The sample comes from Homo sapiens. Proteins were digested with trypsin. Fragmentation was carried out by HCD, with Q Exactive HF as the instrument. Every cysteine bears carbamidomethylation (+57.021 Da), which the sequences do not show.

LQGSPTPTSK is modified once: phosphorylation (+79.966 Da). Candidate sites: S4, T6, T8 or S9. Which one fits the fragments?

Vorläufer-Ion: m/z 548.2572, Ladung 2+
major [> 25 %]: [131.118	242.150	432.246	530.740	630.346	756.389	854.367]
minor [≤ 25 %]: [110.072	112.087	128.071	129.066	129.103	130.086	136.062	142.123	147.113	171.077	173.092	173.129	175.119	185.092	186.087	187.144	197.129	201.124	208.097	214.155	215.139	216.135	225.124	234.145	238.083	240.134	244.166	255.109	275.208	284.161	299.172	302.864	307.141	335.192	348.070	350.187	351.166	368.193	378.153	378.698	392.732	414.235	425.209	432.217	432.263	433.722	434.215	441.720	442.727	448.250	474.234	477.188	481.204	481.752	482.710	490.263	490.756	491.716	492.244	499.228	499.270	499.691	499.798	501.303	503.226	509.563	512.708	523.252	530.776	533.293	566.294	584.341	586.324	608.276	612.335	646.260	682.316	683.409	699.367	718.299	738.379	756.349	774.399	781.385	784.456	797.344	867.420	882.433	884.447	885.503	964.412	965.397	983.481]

The modification is assigned to S4: LQGS(ph)PTPTSK. The assignment to S4 agrees with y5 at 533.293 and y6 at 630.346, while the assignment to T6 does not. Fits S4, not T8: y4 at 432.246, y5 at 533.293 and y6 at 630.346. S4 accounts for y2 at 234.145, y4 at 432.246 and y6 at 630.346, which S9 cannot do.

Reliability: 99%
Explained peaks:
- 756.389: y8-H3PO4
- 432.246: y4
- 242.150: b2
- 854.367: y8
- 630.346: y6
- 225.124: b2-NH3
- 129.103: y1-H2O
- 482.710: y9-H2O++
- 368.193: b4-H3PO4
- 234.145: y2
- 499.270: parent-H3PO4++
- 965.397: y9-NH3
- 147.113: y1
- 491.716: y9++
- 442.727: y9-H3PO4++
- 612.335: y6-H2O
- 214.155: a2
- 130.086: y1-NH3
- 299.172: b3
- 699.367: y7-H3PO4
- 350.187: y7-H3PO4++
- 378.698: y8-H3PO4++
- 414.235: y4-H2O
- 884.447: y9-H3PO4
- 533.293: y5
- 797.344: y7
- 216.135: y2-H2O
- 566.294: b6-H3PO4
- 335.192: y3
- 964.412: y9-H2O
- 186.087: int(QG)
- 646.260: b6-H2O